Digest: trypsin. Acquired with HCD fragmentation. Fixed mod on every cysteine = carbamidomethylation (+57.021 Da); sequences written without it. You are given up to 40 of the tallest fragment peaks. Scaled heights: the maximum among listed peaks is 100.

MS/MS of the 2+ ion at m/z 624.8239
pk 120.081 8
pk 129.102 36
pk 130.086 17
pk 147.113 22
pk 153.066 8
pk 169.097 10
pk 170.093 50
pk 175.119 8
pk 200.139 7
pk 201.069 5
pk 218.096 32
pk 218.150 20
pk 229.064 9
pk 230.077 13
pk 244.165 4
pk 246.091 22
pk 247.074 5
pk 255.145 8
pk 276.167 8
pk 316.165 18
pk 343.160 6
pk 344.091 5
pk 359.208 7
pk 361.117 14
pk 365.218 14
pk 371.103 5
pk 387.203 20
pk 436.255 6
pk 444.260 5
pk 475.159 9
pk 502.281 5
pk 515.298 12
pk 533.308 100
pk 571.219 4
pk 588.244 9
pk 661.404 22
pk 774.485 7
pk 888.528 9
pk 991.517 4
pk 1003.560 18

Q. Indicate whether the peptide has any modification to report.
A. No modifications to list.

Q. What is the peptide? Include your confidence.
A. NMDNLKPAFAK
Reliability: high, 99%

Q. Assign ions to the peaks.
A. 147.11 -> y_1, 218.15 -> y_2, 365.22 -> y_3, 436.26 -> y_4, 533.31 -> y_5, 661.40 -> y_6, 774.49 -> y_7, 888.53 -> y_8, 1003.56 -> y_9, 502.28 -> y_9++, 246.09 -> b_2, 361.12 -> b_3, 475.16 -> b_4, 588.24 -> b_5, 129.10 -> y_1-H2O, 130.09 -> y_1-NH3, 200.14 -> y_2-H2O, 229.06 -> b_2-NH3, 344.09 -> b_3-NH3, 571.22 -> b_5-NH3, 218.10 -> a_2, 169.10 -> internal PA, 230.08 -> internal DN, 247.07 -> internal MD, 316.17 -> internal PAF, 343.16 -> internal DNL, 387.20 -> internal PAFA, 444.26 -> internal KPAF, 120.08 -> imm(F)

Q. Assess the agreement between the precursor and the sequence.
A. Using the theoretical m/z of 624.8239, one obtains an error of 0.0 ppm.

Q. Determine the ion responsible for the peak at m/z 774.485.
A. m/z 774.485 is due to y_7, that is, the last 7 residues (LKPAFAK), charge 1+.

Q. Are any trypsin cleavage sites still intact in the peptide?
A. Zero.